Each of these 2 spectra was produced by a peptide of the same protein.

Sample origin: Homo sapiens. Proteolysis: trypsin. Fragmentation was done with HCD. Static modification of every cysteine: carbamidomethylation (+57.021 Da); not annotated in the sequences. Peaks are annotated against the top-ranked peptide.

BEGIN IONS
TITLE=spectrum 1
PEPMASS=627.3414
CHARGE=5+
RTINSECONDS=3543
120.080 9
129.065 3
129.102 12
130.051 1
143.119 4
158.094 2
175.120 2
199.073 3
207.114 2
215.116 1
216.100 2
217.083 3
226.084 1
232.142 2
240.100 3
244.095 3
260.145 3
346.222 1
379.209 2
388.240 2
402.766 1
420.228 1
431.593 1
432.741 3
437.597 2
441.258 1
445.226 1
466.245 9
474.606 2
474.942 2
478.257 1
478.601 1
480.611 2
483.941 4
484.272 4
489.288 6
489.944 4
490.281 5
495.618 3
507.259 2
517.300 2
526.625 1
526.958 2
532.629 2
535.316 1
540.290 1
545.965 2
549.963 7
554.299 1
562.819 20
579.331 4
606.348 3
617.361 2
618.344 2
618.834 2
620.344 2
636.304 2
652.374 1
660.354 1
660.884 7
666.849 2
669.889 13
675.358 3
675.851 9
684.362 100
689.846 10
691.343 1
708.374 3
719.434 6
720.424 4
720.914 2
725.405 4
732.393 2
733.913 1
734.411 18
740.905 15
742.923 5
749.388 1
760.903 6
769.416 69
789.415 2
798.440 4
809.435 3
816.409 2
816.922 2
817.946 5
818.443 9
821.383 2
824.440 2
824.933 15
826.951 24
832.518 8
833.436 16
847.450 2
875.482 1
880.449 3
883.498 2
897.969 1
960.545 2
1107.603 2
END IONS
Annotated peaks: 120.080 imm. F; 158.094 y1-NH3; 175.120 y1; 199.073 SE-H2O internal; 215.116 y2-NH3; 216.100 NE-CO internal; 217.083 SE internal; 226.084 NE-H2O internal; 232.142 y2; 244.095 NE internal; 260.145 b2; 379.209 y3; 388.240 b3; 420.228 KGSF internal; 432.741 y7++; 466.245 y4; 489.288 y8++; 489.944 b13+++; 490.281 b13+++ isotope; 517.300 b4-H2O; 532.629 b14+++; 535.316 b4; 554.299 y9-NH3++; 562.819 y9++; 579.331 y5; 606.348 b5; 617.361 b11-H2O++; 660.884 b12-H2O++; 669.889 b12++; 675.358 y11-H2O++; 675.851 y11-NH3++; 684.362 y11++; 691.343 y6-NH3; 708.374 y6; 719.434 b6; 725.405 b13-H2O++; 732.393 y12-NH3++; 734.411 b13++; 740.905 y12++; 760.903 y13-NH3++; 769.416 y13++; 798.440 b14++; 817.946 b15-H2O++; 818.443 b15-NH3++; 824.440 y14-H2O++; 824.933 y14-NH3++; 826.951 b15++; 832.518 b7; 847.450 y7-NH3; 883.498 b16++; 897.969 y15++; 1107.603 y9-NH3
Assignment: KMKFALLKGSFSEQGINEFLRELSFGR (prob. 99%)

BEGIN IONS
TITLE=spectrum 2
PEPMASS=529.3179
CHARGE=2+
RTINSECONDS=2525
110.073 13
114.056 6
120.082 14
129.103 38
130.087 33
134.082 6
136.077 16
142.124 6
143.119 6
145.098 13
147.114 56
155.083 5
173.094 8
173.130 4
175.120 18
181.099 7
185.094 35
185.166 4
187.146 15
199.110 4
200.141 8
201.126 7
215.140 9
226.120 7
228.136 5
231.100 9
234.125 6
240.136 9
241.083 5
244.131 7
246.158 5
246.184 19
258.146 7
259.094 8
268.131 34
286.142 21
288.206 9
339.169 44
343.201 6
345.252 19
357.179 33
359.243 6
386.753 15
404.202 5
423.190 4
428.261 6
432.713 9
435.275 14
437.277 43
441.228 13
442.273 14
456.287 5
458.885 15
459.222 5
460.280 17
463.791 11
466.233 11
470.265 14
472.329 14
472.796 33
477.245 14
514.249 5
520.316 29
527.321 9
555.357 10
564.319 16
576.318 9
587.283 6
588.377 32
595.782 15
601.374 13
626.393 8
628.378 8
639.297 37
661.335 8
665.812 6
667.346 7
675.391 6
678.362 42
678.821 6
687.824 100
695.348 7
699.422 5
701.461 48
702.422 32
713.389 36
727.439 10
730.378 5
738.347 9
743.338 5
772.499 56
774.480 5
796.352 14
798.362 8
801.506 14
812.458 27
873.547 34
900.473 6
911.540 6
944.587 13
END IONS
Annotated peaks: 114.056 b1; 129.103 y1-H2O; 130.087 y1-NH3; 145.098 AT-CO internal; 147.114 y1; 155.083 AT-H2O internal; 173.094 AT internal; 185.094 b2; 244.131 KD internal; 246.184 y2; 258.146 a3; 268.131 b3-H2O; 286.142 b3; 339.169 b4-H2O; 343.201 KDV internal; 345.252 y3; 357.179 b4; 386.753 y7++; 437.277 y8++; 442.273 y4-H2O; 456.287 LKDV internal; 460.280 y4; 463.791 y9-H2O++; 470.265 b5; 472.796 y9++; 520.316 precursor-H2O++; 588.377 y5; 701.461 y6; 713.389 b7; 772.499 y7; 812.458 b8; 873.547 y8; 944.587 y9
Assignment: [+42.0106]-AATALKDVVK (prob. 99%)

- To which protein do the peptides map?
  Protein disulfide-isomerase A6 (PDIA6, Q15084).

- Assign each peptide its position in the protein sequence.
  AATALKDVVK (68-77), KMKFALLKGSFSEQGINEFLRELSFGR (366-392).

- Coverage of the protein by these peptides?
  Covered: 37 of 440 residues = 8%.